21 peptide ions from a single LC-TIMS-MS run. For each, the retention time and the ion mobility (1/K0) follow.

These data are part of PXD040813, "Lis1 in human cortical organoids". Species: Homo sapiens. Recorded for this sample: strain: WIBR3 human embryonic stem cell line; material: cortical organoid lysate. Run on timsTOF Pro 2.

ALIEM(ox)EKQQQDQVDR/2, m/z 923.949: 18.7 min, 1/K0 1.080
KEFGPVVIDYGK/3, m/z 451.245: 42.3 min, 1/K0 0.753
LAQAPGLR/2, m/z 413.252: 17.5 min, 1/K0 0.737
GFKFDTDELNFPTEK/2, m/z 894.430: 58.1 min, 1/K0 1.072
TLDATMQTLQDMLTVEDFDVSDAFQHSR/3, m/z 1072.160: 102.4 min, 1/K0 1.014
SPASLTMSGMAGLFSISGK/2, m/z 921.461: 78.1 min, 1/K0 1.078
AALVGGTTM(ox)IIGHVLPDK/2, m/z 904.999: 56.4 min, 1/K0 1.166
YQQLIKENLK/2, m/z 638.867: 24.9 min, 1/K0 0.918
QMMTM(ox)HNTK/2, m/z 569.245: 2.7 min, 1/K0 0.854
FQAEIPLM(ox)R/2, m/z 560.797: 34.3 min, 1/K0 0.872
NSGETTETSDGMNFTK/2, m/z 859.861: 25.4 min, 1/K0 1.036
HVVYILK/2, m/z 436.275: 22.6 min, 1/K0 0.836
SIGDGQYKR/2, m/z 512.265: 4.4 min, 1/K0 0.833
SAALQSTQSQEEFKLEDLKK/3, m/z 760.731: 37.8 min, 1/K0 0.969
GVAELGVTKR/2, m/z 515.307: 13.9 min, 1/K0 0.854
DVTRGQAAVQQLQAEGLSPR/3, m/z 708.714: 45.5 min, 1/K0 0.941
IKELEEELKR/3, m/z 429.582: 20.6 min, 1/K0 0.717
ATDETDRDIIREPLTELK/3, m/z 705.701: 46.7 min, 1/K0 0.885
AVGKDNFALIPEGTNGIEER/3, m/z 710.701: 50.9 min, 1/K0 0.920
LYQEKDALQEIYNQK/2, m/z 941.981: 44.8 min, 1/K0 1.089
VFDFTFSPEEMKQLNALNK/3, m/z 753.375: 72.1 min, 1/K0 0.870